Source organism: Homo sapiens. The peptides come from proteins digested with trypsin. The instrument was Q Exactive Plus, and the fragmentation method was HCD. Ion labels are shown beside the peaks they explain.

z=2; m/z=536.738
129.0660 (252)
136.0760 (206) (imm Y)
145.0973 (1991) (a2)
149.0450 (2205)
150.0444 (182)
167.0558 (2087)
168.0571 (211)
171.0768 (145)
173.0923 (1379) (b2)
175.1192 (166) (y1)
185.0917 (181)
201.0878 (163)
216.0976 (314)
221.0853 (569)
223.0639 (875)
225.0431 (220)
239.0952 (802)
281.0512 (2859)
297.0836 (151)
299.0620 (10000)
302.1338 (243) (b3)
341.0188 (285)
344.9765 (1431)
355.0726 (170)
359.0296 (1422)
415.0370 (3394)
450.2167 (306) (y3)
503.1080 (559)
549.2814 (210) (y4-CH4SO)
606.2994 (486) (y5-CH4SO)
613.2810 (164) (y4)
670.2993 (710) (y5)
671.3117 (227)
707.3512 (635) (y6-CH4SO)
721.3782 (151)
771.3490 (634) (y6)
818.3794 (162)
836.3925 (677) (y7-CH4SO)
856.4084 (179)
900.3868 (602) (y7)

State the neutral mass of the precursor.
It is 1071.461 Da, since (m/z − 1.00728) × 2 gives that value.

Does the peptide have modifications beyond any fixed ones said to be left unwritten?
Yes, the following: oxidation on M7.

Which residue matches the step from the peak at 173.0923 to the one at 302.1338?
The spacing of 129.0415 matches glutamate (E), whose residue mass is 129.0426.

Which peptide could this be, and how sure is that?
TAETGYM[Oxidation]QR
Confidence: 99%

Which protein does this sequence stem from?
DNA-directed RNA polymerase III subunit RPC1 (POLR3A, O14802), residues 865 to 873.

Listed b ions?
b2 and b3.

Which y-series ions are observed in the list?
y1, y3, y4, y5, y6 and y7.

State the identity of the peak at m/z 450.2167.
The ion at m/z 450.2167 is y3, corresponding to the last 3 residues (MQR), charge 1+.